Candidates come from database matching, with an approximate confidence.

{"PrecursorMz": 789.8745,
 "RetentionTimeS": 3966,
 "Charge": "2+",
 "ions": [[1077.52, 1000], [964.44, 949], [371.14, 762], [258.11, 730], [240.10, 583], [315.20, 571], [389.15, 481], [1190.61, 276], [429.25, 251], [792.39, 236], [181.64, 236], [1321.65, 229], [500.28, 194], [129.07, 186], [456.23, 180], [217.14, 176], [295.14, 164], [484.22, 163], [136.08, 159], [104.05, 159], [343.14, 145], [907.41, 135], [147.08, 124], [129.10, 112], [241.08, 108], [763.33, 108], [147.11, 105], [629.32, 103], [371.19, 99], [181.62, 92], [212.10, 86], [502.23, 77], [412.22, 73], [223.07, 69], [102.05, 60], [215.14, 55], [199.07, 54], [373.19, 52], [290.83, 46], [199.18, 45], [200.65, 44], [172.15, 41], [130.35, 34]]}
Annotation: y_1 +K 147.11, y_3 +PA 315.20, y_4 +N 429.25, y_5 +A 500.28, y_6 +E 629.32, y_7 +Y 792.39, y_8 +D 907.41, y_9 +G 964.44, y_10 +L 1077.52, y_11 +I 1190.61, y_12 +M 1321.65, b_2 +EQ 258.11, b_3 +M 389.15, b_4 +I 502.23, y_1-H2O 129.10, y_4-NH3 412.22, b_2-H2O 240.10, b_2-NH3 241.08, b_3-H2O 371.14, b_4-H2O 484.22, a_1 102.05, internal NP 212.10, internal QMI 373.19, imm. M 104.05, imm. Y 136.08
Assignment: EQMILGDYEANPAK (high)
Modifications: none; Molecular formula: C68H107N17O24S; Theoretical neutral mass: 1577.7396 Da; Share of listed intensity explained: 80%; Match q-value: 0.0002; Precursor neutral mass: 1577.734 Da; Termini: one end was not made by the enzyme; Residues whose order the peaks leave open: E1-Q2, P12-A13

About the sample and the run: The analysed material came from Arabidopsis thaliana. Experimental condition: genotype: DCS2 overexpression (YFP tag); treatment: immunoprecipitation bait DCS2 (YFP tag). The digesting enzyme was trypsin. MS instrument: Orbitrap Fusion | fragmentation: HCD.